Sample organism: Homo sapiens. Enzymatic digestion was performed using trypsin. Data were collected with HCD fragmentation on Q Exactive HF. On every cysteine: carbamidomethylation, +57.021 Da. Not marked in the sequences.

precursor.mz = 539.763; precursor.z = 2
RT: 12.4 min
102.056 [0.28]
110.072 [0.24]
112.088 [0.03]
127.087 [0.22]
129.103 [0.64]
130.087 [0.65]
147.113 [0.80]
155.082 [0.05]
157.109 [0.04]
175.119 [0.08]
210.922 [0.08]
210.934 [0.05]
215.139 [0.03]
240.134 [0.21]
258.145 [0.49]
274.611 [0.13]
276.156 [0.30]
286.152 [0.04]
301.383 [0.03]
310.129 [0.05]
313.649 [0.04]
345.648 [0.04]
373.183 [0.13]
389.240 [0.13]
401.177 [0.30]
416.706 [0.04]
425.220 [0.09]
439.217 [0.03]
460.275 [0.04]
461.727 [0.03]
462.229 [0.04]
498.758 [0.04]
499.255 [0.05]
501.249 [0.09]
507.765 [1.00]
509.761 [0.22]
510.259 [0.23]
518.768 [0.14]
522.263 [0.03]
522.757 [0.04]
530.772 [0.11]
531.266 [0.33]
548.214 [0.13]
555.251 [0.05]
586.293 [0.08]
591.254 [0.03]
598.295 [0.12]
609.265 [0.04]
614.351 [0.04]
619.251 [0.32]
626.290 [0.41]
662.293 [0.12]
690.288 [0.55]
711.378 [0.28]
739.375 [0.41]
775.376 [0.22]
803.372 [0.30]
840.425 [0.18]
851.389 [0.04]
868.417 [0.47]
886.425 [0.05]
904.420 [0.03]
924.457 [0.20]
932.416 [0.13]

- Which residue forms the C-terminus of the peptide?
  Lysine (K)

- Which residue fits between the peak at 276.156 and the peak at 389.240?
  The peaks are 113.084 apart, matching leucine or isoleucine (L/I) with residue mass 113.084.

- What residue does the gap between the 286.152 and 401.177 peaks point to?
  The two peaks differ by 115.025; this matches aspartate (D), residue mass 115.027.

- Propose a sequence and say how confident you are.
    REDM[+15.9949]AALEK - 99%

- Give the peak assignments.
  102.056	imm E
112.088	imm R-NH3
129.103	y1-H2O
130.087	y1-NH3
147.113	y1
258.145	y2-H2O
274.611	b4(2+)
276.156	y2
286.152	b2
310.129	b5(2+)
345.648	b6(2+)
373.183	a3
389.240	y3
401.177	b3
460.275	y4
507.765	precursor-CH4SO(2+)
548.214	b4
555.251	b5-CH4SO
591.254	a5
614.351	y6-CH4SO
619.251	b5
626.290	b6-CH4SO
662.293	a6
690.288	b6
739.375	b7-CH4SO
775.376	a7
803.372	b7
868.417	b8-CH4SO
904.420	a8
932.416	b8